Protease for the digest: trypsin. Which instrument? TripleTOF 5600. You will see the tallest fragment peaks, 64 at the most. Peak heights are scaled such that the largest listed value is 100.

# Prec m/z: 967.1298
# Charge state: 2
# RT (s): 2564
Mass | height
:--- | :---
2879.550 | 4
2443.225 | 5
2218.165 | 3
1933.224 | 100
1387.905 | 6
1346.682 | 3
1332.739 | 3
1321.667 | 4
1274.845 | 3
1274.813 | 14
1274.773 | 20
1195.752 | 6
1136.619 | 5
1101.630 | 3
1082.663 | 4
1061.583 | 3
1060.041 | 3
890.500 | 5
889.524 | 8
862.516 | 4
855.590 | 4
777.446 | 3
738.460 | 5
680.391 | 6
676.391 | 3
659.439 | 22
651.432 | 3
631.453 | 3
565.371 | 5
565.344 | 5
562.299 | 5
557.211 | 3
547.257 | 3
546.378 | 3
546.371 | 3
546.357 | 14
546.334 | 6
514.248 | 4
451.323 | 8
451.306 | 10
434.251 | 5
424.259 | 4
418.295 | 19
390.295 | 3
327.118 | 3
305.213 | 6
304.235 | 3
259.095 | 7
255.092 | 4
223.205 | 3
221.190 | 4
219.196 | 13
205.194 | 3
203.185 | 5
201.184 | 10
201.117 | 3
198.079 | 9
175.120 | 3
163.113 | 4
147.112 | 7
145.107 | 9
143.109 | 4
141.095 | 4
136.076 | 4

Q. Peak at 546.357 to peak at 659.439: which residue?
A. The spacing comes out at 113.082. That corresponds to leucine or isoleucine (L/I), residue mass 113.084.

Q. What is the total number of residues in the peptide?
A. The peptide has 12 residues.

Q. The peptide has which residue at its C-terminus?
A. It is lysine (K).

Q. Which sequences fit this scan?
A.
1. [+304.2054]-LQLPVINISSIK[+304.2054], 99%

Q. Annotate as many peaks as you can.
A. parent = 1933.224; b3 = 659.439; b1 = 418.295; y9 = 1274.813; b2 = 546.357; y1 = 451.323; intact tag = 305.213; y10 = 1387.905; b8 = 1195.752; y4 = 738.460; a3 = 631.453; y3 = 651.432; a1 = 390.295

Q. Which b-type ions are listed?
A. b1, b2, b3 and b8.

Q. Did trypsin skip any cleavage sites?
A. No site was missed.